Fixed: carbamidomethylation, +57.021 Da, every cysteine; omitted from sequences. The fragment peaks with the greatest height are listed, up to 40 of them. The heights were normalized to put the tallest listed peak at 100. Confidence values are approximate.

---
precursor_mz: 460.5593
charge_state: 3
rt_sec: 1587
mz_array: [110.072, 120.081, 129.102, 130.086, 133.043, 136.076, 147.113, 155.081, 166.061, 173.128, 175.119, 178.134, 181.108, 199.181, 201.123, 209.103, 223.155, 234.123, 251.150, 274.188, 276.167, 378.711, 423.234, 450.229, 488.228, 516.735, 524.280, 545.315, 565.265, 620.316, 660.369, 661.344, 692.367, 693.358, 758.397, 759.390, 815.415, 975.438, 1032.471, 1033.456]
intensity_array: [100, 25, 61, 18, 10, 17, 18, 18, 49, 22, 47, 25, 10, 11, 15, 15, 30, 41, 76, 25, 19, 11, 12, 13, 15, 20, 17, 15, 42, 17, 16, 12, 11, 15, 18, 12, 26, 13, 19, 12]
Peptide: LHPGCGPHTTFR 99%
Mods: only the fixed ones | Calculated monoisotopic mass: 1378.6564 Da | Error: -0.3 ppm | Matched intensity: 52% | Bond coverage: 9 of 11 | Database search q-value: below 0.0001 | Protein match: Ubiquitin carboxyl-terminal hydrolase 19 (USP19, O94966) | Observed mass: 1378.656 Da | Order not shown by the fragments: L1-H2, T10-F11
Peak annotations: 110.072 = imm H, 120.081 = imm F, 133.043 = imm C(cam), 155.081 = internal-PG, 175.119 = y1, 223.155 = a2, 251.150 = b2, 423.234 = y3, 488.228 = y8++, 516.735 = y9++, 524.280 = y4, 565.265 = b5, 661.344 = y5, 758.397 = y6, 815.415 = y7, 975.438 = y8, 1032.471 = y9

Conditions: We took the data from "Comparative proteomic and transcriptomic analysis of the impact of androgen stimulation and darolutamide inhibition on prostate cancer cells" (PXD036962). Sample: Homo sapiens. VCaP cells lysed in 5% SDS, trypsin digestion (S-trap), high-pH reverse phase fractionation into 6 fractions, 2 h nanoLC-MS/MS on Q Exactive Plus, label-free quantification with MaxQuant. Sample conditions: strain: VCaP; material: prostate cancer cell line. The digesting enzyme was trypsin. Note that the data were acquired on Q Exactive Plus with HCD fragmentation.